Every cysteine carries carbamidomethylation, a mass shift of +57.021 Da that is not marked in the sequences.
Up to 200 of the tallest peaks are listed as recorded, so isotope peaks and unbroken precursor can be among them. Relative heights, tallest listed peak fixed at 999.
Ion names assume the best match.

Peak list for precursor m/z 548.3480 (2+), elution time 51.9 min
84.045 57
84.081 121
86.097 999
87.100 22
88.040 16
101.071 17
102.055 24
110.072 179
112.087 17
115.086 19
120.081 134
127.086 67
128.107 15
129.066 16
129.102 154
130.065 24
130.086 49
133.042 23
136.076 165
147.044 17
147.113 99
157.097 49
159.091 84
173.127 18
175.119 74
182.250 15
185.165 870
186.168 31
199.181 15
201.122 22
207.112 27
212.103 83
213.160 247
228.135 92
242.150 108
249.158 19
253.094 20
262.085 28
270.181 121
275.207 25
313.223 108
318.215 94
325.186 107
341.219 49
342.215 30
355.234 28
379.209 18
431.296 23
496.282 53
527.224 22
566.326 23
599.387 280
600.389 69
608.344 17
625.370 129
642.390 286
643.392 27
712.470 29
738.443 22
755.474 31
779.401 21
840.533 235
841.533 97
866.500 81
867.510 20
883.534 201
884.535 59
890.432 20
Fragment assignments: 86.097 immonium L/I, 185.165 a2, 642.390 y5, 213.160 b2, 883.534 y8, 129.102 y1-H2O, 625.370 y5-NH3, 270.181 b3, 84.081 immonium K-NH3, 313.223 a4, 242.150 int(GAL), 325.186 int(LPN), 147.113 y1, 318.215 y2, 228.135 int(NI), 212.103 int(PN), 866.500 y8-NH3, 884.535 y8 iso1, 341.219 b4, 130.086 y1-NH3, 157.097 int(VG), 755.474 y6, 186.168 a2 iso1, 643.392 y5 iso1, 431.296 y3, 738.443 y6-NH3, 87.100 immonium L/I iso1, 867.510 y8-NH3 iso1, 101.071 int(GA-CO), 129.066 int(GA)
Match: LVGALPNIK[+43.0058]K, 0.90
Monoisotopic mass: 1094.6812 Da | Explained intensity: 68% | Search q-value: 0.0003 | Taxon: Dreissena polymorpha

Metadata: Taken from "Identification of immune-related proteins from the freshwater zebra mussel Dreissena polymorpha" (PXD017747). Sample from Dreissena polymorpha. Protease used: trypsin. The instrument in this experiment was Q Exactive HF.